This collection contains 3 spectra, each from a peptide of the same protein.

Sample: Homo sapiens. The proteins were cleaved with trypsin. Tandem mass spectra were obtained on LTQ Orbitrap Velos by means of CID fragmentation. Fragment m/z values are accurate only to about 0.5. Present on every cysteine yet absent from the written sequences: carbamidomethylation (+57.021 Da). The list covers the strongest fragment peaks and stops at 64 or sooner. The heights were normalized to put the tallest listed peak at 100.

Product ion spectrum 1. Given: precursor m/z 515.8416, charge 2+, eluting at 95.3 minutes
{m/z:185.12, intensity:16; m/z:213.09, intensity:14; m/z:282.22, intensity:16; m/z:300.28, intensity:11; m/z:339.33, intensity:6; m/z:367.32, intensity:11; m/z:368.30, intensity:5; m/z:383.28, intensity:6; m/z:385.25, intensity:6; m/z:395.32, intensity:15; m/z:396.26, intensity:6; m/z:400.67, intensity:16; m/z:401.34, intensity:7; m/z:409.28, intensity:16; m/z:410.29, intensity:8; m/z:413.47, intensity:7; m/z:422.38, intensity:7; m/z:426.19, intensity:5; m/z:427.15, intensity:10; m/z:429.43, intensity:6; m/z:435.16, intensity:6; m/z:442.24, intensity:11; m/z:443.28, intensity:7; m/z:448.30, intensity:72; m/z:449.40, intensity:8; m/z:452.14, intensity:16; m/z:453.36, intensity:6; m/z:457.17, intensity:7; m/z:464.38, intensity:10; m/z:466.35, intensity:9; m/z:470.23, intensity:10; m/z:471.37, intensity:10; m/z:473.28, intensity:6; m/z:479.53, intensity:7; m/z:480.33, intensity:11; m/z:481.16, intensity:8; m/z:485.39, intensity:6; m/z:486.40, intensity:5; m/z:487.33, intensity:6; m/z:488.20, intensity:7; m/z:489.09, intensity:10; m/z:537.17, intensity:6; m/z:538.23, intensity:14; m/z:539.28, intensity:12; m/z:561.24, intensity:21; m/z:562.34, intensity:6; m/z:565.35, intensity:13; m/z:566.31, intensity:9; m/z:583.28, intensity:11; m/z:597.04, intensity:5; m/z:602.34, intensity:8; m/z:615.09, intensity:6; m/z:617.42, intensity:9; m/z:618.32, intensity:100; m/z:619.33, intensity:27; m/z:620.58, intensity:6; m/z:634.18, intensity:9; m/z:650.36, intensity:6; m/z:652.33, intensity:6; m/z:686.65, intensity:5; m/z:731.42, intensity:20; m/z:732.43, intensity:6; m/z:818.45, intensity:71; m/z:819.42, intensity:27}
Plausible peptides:
1) VLSIGLPVAR[+6.0201] 99%
Matched peaks: 185.12: a2, 213.09: b2, 282.22: b3-H2O, 300.28: b3, 385.25: a4, 442.24: a5, 448.30: y4, 449.40: y4 isotope, 452.14: b5-H2O, 466.35: y9++, 470.23: b5, 561.24: y5, 562.34: y5 isotope, 565.35: b6-H2O, 583.28: b6, 618.32: y6, 619.33: y6 isotope, 731.42: y7, 732.43: y7 isotope, 818.45: y8, 819.42: y8 isotope

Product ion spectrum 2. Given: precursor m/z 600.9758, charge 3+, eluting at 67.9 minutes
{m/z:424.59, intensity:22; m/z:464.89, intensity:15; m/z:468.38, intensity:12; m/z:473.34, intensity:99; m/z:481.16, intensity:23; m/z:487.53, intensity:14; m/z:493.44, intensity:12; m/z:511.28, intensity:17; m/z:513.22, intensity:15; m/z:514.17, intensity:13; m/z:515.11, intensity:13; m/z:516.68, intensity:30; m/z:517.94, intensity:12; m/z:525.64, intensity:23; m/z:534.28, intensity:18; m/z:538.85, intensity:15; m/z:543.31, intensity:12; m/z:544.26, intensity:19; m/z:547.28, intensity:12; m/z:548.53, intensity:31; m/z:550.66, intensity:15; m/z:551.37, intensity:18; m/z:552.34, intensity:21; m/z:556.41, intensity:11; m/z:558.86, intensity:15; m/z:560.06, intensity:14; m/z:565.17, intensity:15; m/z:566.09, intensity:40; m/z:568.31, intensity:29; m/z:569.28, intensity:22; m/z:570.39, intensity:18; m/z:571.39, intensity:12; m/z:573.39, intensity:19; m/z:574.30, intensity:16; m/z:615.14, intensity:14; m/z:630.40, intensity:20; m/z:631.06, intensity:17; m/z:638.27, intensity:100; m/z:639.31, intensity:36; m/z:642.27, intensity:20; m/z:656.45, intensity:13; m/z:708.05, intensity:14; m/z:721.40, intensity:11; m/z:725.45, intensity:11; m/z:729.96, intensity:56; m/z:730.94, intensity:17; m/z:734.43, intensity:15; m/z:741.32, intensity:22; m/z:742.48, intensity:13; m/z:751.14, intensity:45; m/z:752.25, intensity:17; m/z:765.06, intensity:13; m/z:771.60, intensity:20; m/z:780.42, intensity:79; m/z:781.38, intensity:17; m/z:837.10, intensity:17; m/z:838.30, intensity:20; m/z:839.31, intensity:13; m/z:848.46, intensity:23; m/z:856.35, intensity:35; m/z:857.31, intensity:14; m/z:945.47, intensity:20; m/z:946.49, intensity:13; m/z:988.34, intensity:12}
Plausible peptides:
1) AGLTFNHDPPLSQNQR[+6.0201] 99%
Matched peaks: 473.34: y8++, 516.68: b10-H2O++, 534.28: y4-NH3, 551.37: y4, 638.27: y5, 639.31: y5 isotope, 656.45: y11++, 729.96: y12++, 741.32: b7, 742.48: b7 isotope, 780.42: y13++, 837.10: y14++, 848.46: y7, 856.35: b8, 857.31: b8 isotope, 945.47: y8, 946.49: y8 isotope

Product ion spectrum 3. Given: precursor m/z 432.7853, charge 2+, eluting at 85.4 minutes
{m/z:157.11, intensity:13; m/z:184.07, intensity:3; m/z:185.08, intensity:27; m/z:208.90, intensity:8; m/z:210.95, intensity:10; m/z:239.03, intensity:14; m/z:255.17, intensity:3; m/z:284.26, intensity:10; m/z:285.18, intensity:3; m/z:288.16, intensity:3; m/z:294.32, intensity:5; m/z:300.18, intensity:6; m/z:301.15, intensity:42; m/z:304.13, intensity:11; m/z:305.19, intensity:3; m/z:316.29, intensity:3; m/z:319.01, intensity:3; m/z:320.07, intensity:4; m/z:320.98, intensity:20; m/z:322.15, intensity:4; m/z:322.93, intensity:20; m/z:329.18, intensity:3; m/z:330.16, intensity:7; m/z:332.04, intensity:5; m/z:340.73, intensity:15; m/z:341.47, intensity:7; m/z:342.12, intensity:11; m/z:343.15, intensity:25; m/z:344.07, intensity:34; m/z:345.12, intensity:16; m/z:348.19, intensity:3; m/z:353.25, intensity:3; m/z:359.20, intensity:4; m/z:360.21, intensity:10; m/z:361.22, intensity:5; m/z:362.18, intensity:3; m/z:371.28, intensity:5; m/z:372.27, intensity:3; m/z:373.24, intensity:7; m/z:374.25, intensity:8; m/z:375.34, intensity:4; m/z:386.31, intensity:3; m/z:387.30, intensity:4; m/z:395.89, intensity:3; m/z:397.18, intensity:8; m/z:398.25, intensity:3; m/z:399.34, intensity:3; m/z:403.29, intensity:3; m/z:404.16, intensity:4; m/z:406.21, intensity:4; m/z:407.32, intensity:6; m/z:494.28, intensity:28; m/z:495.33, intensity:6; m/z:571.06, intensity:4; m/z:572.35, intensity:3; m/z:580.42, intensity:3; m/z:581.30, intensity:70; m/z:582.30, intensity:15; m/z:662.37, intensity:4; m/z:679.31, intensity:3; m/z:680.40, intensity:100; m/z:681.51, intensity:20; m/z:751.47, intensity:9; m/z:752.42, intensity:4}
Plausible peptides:
1) LAVSSLLR[+6.0201] 99%
Matched peaks: 157.11: a2, 185.08: b2, 284.26: b3, 294.32: y2, 340.73: y6++, 343.15: a4, 353.25: b4-H2O, 371.28: b4, 407.32: y3, 494.28: y4, 495.33: y4 isotope, 581.30: y5, 582.30: y5 isotope, 662.37: y6-H2O, 680.40: y6, 681.51: y6 isotope, 751.47: y7, 752.42: y7 isotope

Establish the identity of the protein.
Protein MON2 homolog (MON2, Q7Z3U7).